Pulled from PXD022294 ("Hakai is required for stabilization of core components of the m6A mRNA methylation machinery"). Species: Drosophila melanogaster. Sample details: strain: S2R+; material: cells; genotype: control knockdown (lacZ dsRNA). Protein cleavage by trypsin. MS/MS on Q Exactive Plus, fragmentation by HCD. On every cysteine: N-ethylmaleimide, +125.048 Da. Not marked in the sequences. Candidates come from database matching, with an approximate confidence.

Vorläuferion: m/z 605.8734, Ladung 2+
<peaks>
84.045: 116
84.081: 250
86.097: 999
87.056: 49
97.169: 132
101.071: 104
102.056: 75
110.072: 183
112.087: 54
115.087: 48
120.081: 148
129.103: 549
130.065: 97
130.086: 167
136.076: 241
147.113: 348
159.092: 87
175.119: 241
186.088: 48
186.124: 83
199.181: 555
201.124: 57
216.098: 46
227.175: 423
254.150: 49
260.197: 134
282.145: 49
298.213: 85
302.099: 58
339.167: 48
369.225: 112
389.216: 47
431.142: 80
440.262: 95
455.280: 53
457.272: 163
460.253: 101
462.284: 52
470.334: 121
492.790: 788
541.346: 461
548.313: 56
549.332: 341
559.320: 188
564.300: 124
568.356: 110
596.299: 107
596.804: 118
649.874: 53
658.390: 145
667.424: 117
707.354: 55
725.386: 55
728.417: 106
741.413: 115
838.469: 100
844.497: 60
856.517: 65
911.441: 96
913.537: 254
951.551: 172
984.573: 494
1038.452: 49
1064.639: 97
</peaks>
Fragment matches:
  147.113 y1+ +K
  260.197 y2+ +L
  470.334 y4+ +PL
  728.417 y6+ +EE
  856.517 y7+ +K
  913.537 y8+ +G
  457.272 y8++
  984.573 y9+ +A
  492.790 y9++
  549.332 y10++ +L
  227.175 b2+ +LL
  298.213 b3+ +A
  741.413 b7+
  838.469 b8+ +P
  951.551 b9+ +L
  1064.639 b10+ +L
  129.103 y1-H2O+
  130.086 y1-NH3+
  199.181 a2+
  186.124 int(GK)
  84.045 immonium E-H2O
  84.081 immonium K-NH3
  86.097 immonium L/I
  102.056 immonium E
Suggested sequence: LLAGKEEPLLK (confident, 99%)
Modified residues: none
Formula: C56H99N13O16
Precursor mass error: -0.8 ppm
Explained intensity: 62%
From protein: Protein transport protein Sec31A (Sec31, A0A0B4LEZ1)